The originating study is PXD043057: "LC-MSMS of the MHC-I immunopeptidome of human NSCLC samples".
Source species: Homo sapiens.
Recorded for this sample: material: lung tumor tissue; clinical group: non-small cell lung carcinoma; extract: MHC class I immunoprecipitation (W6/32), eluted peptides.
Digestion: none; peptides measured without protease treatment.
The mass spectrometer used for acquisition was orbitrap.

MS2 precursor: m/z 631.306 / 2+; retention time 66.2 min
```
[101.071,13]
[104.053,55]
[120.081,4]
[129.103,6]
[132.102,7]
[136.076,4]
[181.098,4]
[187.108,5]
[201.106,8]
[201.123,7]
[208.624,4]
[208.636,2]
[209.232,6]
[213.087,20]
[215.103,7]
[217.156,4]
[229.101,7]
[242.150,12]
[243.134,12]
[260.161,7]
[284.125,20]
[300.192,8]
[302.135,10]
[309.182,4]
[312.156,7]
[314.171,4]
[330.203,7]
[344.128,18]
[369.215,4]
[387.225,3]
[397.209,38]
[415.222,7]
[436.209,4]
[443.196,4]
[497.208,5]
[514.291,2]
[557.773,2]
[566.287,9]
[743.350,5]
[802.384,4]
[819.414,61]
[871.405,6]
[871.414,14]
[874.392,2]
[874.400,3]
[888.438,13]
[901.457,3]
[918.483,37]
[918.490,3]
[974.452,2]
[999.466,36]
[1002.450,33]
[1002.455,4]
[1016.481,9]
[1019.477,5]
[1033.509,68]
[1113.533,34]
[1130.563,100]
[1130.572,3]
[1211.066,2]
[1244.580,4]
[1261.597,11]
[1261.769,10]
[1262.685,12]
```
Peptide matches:
- MPDVGRSMQQL: firm
Modifications: none
Chemical formula: C51H88N16O17S2
Monoisotopic mass: 1260.5955 Da
Intensity explained: 66%
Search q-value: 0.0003
From protein: Probable E3 ubiquitin-protein ligase HERC4 (HERC4, Q5GLZ8)
Protein positions: 838-848
Fragment matches: 132.102 is y1; 260.161 is y2; 819.414 is y7; 918.483 is y8; 1033.509 is y9; 1130.563 is y10; 229.101 is b2; 344.128 is b3; 443.196 is b4; 743.350 is b7; 874.392 is b8; 1002.450 is b9; 242.150 is y2-H2O; 243.134 is y2-NH3; 802.384 is y7-NH3; 901.457 is y8-NH3; 1016.481 is y9-NH3; 1113.533 is y10-NH3; 201.106 is a2; 974.452 is a9; 1261.597 is precursor; 187.108 is int. DV-CO; 213.087 is int. PD; 215.103 is int. DV; 312.156 is int. PDV; 101.071 is Q immonium; 104.053 is M immonium